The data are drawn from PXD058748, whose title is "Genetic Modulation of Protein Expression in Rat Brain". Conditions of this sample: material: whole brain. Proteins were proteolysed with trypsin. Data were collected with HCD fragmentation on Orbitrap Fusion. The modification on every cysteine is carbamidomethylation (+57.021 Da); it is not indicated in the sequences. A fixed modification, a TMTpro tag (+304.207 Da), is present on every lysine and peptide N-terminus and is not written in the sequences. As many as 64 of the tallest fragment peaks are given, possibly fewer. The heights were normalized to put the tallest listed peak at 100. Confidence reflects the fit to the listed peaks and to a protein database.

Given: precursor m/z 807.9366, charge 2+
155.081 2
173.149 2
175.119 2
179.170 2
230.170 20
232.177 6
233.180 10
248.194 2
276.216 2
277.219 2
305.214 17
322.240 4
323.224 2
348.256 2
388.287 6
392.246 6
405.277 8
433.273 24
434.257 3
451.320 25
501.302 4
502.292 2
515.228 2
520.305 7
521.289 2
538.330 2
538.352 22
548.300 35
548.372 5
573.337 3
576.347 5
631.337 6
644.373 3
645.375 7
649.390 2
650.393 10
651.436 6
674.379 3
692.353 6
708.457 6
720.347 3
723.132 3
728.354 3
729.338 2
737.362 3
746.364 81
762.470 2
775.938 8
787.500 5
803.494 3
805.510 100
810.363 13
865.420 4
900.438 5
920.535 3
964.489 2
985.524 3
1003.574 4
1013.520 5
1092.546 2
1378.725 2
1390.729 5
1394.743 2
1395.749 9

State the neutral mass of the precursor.
It is 1613.859 Da, since (m/z − 1.00728) × 2 gives that value.

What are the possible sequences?
* QDM[Oxidation]DPGLSK - 99%

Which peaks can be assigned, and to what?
[(155.081, "int(PG)"), (305.214, "cleaved tag"), (405.277, "a1"), (433.273, "b1"), (451.320, "y1"), (520.305, "a2"), (538.352, "y2"), (548.300, "b2"), (631.337, "b3-CH4SO"), (651.436, "y3"), (708.457, "y4"), (746.364, "b4-CH4SO"), (775.938, "precursor-CH4SO 2+"), (787.500, "y5-H2O"), (805.510, "y5"), (810.363, "b4"), (900.438, "b6-CH4SO"), (920.535, "y6"), (1003.574, "y7-CH4SO"), (1013.520, "b7-CH4SO")]

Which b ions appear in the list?
b1, b2 and b4.

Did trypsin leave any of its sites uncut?
It has none.

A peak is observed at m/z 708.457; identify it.
Peak m/z 708.457 -> y4: the last 4 residues (GLSK), charge 1+.

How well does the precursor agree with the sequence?
+0.4 ppm, based on a calculated m/z of 807.9363.